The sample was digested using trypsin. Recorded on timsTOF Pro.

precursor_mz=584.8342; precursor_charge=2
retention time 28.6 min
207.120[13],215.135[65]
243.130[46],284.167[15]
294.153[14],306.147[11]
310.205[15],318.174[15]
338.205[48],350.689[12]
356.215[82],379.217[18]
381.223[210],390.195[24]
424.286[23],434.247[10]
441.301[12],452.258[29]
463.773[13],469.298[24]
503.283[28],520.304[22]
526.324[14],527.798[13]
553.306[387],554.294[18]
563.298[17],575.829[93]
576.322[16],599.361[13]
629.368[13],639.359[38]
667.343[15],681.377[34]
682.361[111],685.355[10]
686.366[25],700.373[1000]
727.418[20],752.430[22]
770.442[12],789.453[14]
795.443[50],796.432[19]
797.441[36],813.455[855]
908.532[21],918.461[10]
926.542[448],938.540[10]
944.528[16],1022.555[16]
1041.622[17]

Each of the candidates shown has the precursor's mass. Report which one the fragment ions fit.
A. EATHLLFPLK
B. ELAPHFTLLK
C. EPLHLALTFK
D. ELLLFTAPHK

Candidate D: ELLLFTAPHK. Count the b and y ions that match: 1 for A, 4 for B, 1 for C and 13 for D.

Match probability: 0.99
Peak assignments:
* 215.14 = a2
* 243.13 = b2
* 284.17 = y2
* 338.21 = b3-H2O
* 350.69 = y6^2
* 356.22 = b3
* 381.22 = y3
* 434.25 = y4-H2O
* 441.30 = a4
* 452.26 = y4
* 463.77 = y8^2
* 469.30 = b4
* 553.31 = y5
* 575.83 = precursor-H2O^2
* 576.32 = precursor-NH3^2
* 682.36 = y6-H2O
* 700.37 = y6
* 770.44 = b7-H2O
* 795.44 = y7-H2O
* 796.43 = y7-NH3
* 813.46 = y7
* 908.53 = y8-H2O
* 926.54 = y8
* 1022.56 = b9